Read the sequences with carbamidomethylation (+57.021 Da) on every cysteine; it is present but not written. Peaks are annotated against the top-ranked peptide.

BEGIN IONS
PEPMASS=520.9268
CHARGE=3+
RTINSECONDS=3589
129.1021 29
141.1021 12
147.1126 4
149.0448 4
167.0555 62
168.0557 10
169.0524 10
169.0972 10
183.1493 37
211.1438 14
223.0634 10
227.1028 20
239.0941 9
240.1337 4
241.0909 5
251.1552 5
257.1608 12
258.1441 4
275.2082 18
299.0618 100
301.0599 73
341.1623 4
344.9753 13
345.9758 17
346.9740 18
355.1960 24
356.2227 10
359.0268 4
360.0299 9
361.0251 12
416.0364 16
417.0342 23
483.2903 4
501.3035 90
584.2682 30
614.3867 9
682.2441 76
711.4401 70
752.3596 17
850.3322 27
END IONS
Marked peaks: y1-H2O = 129.1021; PA-CO internal = 141.1021; y1 = 147.1126; PA internal = 169.0972; PL-CO internal = 183.1493; PL internal = 211.1438; EP internal = 227.1028; b2-NH3 = 240.1337; y4++ = 251.1552; b2 = 257.1608; EK internal = 258.1441; y2 = 275.2082; b6-H3PO4++ = 341.1623; PEK internal = 355.1960; y6++ = 356.2227; y4-H2O = 483.2903; y4 = 501.3035; b5-H3PO4 = 584.2682; y5 = 614.3867; b5 = 682.2441; y6 = 711.4401; b7-H3PO4 = 752.3596; b7 = 850.3322
Putative peptide: KQS[+79.9663]EEPAPLPEKK (99%)
Modifications: phosphorylation on S3; Formula: C65H110N17O25P; Calculated mass: 1559.7596 Da; Error: -0.7 ppm; Bond coverage: 7 of 12; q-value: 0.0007; Protein: Pre-mRNA-splicing factor CWC22 homolog (let-858, Q17336); Neutral mass: 1559.759 Da; Stretches of unproven order: K1-Q2, S3-E5, P6-A7, P10-E11

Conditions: The sample analysed here came from Caenorhabditis elegans. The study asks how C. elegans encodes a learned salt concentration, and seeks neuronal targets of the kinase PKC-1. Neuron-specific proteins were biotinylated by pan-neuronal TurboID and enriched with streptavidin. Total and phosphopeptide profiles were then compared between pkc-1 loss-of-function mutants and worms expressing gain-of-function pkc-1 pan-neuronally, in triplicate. Conditions of this sample: material: whole animals, neuronal proteins labelled by TurboID; genotype: pkc-1(nj3) loss of function; pan-neuronal TurboID; time: young adult; extract: streptavidin-enriched proteins, phosphopeptides. The protease here was trypsin. The instrument in this experiment was Q Exactive HF; ions were fragmented by HCD.